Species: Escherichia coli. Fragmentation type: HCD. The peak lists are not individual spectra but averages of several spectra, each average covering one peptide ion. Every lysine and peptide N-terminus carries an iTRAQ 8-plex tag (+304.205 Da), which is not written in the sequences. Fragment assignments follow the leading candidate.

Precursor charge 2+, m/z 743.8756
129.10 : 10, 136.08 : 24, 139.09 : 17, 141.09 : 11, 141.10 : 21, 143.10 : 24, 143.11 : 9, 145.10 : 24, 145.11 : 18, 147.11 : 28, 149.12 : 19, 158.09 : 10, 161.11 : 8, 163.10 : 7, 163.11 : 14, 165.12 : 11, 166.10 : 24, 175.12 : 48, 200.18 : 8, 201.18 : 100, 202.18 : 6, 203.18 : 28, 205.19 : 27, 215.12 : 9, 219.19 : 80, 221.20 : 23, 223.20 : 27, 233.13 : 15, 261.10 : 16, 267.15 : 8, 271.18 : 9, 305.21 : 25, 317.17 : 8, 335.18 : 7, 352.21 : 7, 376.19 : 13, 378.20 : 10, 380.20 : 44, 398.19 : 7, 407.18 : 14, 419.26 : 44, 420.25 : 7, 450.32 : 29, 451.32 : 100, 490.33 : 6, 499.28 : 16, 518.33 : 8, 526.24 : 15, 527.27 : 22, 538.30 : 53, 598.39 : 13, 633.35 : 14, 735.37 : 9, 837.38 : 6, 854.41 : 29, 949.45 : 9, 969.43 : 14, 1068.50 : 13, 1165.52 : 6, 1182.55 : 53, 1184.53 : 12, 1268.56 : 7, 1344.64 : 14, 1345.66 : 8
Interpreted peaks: 538.30 = y4 | 175.12 = y1 | 419.26 = b1 | 854.41 = y7 | 305.21 = intact tag | 136.08 = Y immonium | 526.24 = y9-NH3^2+ | 633.35 = b3 | 969.43 = y8 | 1068.50 = y9 | 158.09 = y1-NH3 | 735.37 = parent-NH3^2+ | 949.45 = b6 | 271.18 = y2-NH3 | 518.33 = b2 | 837.38 = y7-NH3 | 490.33 = a2
Peptide call: NVDNSDSYLR - 99%
Modified residues: only the fixed ones | Bonds covered: 5 of 9 | Source protein: Glutarate 2-hydroxylase (glaH, P76621) | Position in protein: 142-151